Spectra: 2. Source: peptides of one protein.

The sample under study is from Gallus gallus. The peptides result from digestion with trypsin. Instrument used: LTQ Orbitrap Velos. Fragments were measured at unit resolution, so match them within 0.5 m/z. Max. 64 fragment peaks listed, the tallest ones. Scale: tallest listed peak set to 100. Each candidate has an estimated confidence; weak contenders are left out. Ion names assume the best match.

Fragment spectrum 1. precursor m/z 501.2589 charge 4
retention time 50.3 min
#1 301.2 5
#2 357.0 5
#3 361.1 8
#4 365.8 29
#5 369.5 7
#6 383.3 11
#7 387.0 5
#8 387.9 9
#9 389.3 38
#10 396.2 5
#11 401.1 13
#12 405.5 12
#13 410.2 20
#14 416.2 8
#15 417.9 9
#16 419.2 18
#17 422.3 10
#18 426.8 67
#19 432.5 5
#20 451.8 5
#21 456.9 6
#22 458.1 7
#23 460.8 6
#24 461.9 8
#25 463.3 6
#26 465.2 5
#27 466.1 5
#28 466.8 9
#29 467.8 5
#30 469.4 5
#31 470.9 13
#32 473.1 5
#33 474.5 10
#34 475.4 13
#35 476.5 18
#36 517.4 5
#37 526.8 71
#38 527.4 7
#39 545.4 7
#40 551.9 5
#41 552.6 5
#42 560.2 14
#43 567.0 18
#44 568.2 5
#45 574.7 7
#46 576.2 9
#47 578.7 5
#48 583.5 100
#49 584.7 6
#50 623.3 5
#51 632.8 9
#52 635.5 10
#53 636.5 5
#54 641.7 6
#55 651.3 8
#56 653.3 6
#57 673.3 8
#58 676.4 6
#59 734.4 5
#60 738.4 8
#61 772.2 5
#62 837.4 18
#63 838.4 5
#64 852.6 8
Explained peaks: 852.6 = y8; 426.8 = y8^2; 476.5 = y9^2; 583.5 = y11^2; 389.3 = y11^3; 632.8 = y12^2; 676.4 = y13^2; 651.3 = b5; 837.4 = b7; 419.2 = b7^2; 576.2 = b10^2; 567.0 = b10-18^2; 526.8 = y10^2 or b9^2; 738.4 = b6 or b14^2; 838.4 = b7 M+1
Peptide matches:
1. TREYTSVITVPNGGHWGK	99%

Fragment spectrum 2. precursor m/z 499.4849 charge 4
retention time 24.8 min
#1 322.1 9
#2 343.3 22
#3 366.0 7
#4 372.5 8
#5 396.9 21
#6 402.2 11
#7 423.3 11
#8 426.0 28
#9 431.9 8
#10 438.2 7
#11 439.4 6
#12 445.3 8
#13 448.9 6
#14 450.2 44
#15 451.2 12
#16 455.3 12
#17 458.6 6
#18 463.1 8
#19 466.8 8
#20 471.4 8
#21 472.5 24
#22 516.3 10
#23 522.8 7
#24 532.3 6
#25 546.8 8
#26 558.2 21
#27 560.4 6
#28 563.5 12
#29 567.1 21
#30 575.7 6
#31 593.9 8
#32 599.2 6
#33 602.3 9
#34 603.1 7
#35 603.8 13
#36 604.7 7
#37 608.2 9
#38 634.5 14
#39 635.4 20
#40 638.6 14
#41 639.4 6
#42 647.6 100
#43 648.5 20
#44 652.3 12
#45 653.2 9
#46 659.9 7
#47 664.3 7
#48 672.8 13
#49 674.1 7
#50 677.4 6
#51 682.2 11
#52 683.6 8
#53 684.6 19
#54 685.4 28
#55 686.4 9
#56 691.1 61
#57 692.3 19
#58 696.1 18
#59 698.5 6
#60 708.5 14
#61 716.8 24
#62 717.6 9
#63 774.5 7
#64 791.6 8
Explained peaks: 322.1 = y2; 450.2 = y3; 677.4 = y5; 560.4 = b5; 659.9 = b14^2; 716.8 = b15^2; 451.2 = y3 M+1
Peptide matches:
1. SEKSQGGGDDTAANNIQFR	99%

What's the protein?
Vitelline membrane outer layer protein 1 (VMO1, P41366).

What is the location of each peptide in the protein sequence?
TREYTSVITVPNGGHWGK (22-39), SEKSQGGGDDTAANNIQFR (111-129).

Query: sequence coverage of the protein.
20% (37 of 183 residues).